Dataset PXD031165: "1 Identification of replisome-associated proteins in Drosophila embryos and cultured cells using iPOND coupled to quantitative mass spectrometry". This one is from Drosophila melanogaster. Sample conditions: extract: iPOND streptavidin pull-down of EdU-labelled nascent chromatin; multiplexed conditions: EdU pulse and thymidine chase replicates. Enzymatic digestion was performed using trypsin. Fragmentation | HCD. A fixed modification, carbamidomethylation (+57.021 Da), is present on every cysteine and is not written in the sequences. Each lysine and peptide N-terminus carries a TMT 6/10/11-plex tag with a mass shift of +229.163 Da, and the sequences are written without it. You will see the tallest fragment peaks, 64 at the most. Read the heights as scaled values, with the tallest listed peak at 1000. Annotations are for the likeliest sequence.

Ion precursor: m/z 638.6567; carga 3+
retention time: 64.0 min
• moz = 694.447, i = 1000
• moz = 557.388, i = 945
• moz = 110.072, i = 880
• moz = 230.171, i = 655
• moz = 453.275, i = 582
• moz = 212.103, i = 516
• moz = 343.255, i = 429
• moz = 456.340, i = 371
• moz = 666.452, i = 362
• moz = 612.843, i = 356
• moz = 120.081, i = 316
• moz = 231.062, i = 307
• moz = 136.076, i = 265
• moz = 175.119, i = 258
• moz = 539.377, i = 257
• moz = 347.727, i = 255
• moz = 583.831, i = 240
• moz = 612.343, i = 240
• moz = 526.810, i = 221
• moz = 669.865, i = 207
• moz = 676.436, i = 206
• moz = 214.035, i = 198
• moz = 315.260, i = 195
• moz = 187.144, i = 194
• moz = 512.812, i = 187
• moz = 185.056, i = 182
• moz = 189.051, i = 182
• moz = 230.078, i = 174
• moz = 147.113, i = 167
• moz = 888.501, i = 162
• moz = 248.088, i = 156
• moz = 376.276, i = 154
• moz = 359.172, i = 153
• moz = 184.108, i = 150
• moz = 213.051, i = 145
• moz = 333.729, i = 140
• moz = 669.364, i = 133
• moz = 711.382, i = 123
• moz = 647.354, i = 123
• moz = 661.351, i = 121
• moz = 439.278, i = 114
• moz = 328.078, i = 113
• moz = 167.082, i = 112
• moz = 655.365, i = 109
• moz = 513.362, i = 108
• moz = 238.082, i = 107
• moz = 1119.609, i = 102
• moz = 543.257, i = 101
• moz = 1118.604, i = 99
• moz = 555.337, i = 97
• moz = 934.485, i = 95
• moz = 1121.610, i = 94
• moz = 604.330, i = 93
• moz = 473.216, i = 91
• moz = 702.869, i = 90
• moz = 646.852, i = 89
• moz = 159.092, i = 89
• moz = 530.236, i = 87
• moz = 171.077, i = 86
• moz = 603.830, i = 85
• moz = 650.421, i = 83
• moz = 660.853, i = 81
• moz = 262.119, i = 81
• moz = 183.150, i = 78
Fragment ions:
248.09  y2
343.26  b1
456.34  b2
557.39  b3
694.45  b4
347.73  b4^2
453.28  b6^2
526.81  b7^2
583.83  b8^2
612.34  b9^2
669.36  b10^2
230.08  y2-H2O
231.06  y2-NH3
539.38  b3-H2O
676.44  b4-H2O
603.83  b9-NH3^2
660.85  b10-NH3^2
711.38  b11-NH3^2
315.26  a1
666.45  a4
184.11  internal-PN-CO
212.10  internal-PN
262.12  internal-NF
359.17  internal-PNF
473.22  internal-PNFN
530.24  internal-PNFNG
110.07  immonium H
120.08  immonium F
230.17  tag ion
604.33  b9-NH3^2 M+1
612.84  b9^2 M+1
661.35  b10-NH3^2 M+1
669.87  b10^2 M+1
Proposed sequence: IITHPNFNGNTLDND
Match confidence: secure
Modified residues: only the fixed ones
Formula: C80[13C]4H129N22[15N]O28
Matched intensity: 71%
Cleavages seen: 10 of 14
Observed mass: 1912.948 Da
Cleavage: one end was not made by the enzyme
Order not shown by the fragments: P5-N6, T11-D13, N14-D15